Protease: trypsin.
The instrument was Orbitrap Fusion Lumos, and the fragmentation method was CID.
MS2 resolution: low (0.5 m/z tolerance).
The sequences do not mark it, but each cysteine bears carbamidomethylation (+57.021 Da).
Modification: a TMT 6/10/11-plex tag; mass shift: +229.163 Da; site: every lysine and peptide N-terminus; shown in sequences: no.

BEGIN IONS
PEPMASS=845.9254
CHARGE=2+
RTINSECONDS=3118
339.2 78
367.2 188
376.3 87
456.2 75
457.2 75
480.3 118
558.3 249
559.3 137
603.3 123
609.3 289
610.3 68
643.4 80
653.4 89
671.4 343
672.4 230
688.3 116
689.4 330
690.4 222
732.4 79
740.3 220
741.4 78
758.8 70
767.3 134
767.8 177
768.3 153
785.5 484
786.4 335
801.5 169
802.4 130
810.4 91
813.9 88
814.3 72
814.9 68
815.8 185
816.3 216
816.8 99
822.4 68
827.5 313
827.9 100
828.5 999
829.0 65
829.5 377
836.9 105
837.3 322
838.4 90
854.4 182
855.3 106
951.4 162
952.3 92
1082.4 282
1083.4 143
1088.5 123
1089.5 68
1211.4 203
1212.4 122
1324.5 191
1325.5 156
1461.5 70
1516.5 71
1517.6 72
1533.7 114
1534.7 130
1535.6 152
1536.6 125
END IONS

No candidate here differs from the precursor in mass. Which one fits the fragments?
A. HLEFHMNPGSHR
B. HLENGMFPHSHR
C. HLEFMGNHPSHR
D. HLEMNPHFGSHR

D = HLEMNPHFGSHR.

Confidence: 99%
Annotation: 456.2 -> y4, 603.3 -> y5 +F, 837.3 -> y7 +PH, 951.4 -> y8 +N, 1082.4 -> y9 +M, 1211.4 -> y10 +E, 1324.5 -> y11 +L, 367.2 -> b1 +H, 480.3 -> b2 +L, 609.3 -> b3 +E, 854.4 -> b5 +MN, 1088.5 -> b7 +PH, 1516.5 -> b11, 758.8 -> b11++, 339.2 -> a1, 740.3 -> y6 or b4, 836.9 -> precursor-H2O++, 610.3 -> b3 13C, 838.4 -> y7 13C, 855.3 -> b5 13C, 952.3 -> y8 13C, 1083.4 -> y9 13C, 1089.5 -> b7 13C, 1212.4 -> y10 13C, 1325.5 -> y11 13C, 1517.6 -> b11 13C